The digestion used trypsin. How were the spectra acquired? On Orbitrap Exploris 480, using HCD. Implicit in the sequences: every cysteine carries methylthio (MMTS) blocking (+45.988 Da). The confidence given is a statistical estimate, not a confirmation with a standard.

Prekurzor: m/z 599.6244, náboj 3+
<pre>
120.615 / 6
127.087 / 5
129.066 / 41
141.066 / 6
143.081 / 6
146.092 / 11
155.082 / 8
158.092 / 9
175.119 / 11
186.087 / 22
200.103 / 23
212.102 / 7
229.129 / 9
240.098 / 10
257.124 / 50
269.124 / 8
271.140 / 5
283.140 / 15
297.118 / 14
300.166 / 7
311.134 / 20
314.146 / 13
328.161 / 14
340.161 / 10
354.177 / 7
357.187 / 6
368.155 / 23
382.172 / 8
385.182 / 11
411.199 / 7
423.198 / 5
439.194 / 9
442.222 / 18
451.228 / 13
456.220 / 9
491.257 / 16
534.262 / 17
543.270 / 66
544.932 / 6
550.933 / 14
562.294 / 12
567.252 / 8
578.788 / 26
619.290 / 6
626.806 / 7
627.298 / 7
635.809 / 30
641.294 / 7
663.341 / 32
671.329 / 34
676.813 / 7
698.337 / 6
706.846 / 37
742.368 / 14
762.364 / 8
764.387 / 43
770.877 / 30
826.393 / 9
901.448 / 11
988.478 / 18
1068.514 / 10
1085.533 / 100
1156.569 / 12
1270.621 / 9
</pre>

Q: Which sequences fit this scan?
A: GAQGAAANAPSHTTASGATR
ID confidence: 99%

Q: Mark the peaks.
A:
b2 129.066
AA internal 143.081
y1-NH3 158.092
y1 175.119
QG internal 186.087
AQ internal 200.103
a3 229.129
b3-NH3 240.098
b3 257.124
GAAA internal 271.140
NAP internal 283.140
b4-NH3 297.118
b4 314.146
AQGA internal 328.161
HTT internal 340.161
ANAP internal 354.177
a5 357.187
b5-NH3 368.155
b5 385.182
HTTA internal 411.199
PSHT internal 423.198
b6-NH3 439.194
y9-H2O(2+) 442.222
y9(2+) 451.228
b6 456.220
y5 491.257
y11-H2O(2+) 534.262
y11(2+) 543.270
y6 562.294
y12(2+) 578.788
y13-H2O(2+) 626.806
y13-NH3(2+) 627.298
y13(2+) 635.809
b8 641.294
y7 663.341
y14(2+) 671.329
y15-NH3(2+) 698.337
y15(2+) 706.846
y16(2+) 742.368
y17-NH3(2+) 762.364
y8 764.387
y17(2+) 770.877
y18-NH3(2+) 826.393
y9 901.448
y10 988.478
y11-NH3 1068.514
y11 1085.533
y12 1156.569
y13 1270.621

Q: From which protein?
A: Signal recognition particle subunit SRP72 (Mp_3g01460, A0AAF6AWB6), residues 657 to 676; it is shared, with other genes numbering 1.

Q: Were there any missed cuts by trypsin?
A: None were missed.

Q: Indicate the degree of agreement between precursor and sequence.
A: m/z calculated: 599.6260. Resulting error: -2.6 ppm.